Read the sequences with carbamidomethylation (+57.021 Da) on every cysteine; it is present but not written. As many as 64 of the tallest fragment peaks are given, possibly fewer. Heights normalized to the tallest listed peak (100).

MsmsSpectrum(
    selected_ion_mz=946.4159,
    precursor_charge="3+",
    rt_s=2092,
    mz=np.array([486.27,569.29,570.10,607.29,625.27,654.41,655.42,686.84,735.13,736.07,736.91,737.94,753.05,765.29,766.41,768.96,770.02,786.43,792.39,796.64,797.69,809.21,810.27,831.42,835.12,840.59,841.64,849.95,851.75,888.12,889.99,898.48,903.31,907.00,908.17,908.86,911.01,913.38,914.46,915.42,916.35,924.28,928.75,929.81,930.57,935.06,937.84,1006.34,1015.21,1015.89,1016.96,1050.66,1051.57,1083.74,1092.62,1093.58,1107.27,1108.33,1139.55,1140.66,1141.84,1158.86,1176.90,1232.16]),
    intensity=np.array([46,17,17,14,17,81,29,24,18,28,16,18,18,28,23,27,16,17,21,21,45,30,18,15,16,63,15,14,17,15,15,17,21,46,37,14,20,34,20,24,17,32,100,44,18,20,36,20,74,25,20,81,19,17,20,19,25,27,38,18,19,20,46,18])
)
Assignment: NGADHLLADAYSGHDGSPEM[Oxidation]Q[Deamidated]PAPQNK
Probability correct: 0.55
Other contenders: another sequence or form [0.45]
Neutral mass: 2836.226 Da
Marked peaks: 486.27 is y4, 654.41 is y6, 655.42 is y6 M+1, 792.39 is b8, 797.69 is b16(2+), 889.99 is b18(2+), 1092.62 is b21(2+), 1176.90 is b23(2+)

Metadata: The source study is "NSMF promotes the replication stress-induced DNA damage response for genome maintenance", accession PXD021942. Sample: Homo sapiens. Sample details: strain: HEK293T; material: cell lysate; extract: FLAG-M2 immunoprecipitation, in-gel digest. Peptides were generated by digestion with trypsin. Note that the data were acquired on Orbitrap Fusion Lumos with CID fragmentation. Fragment tolerance: 0.5 m/z.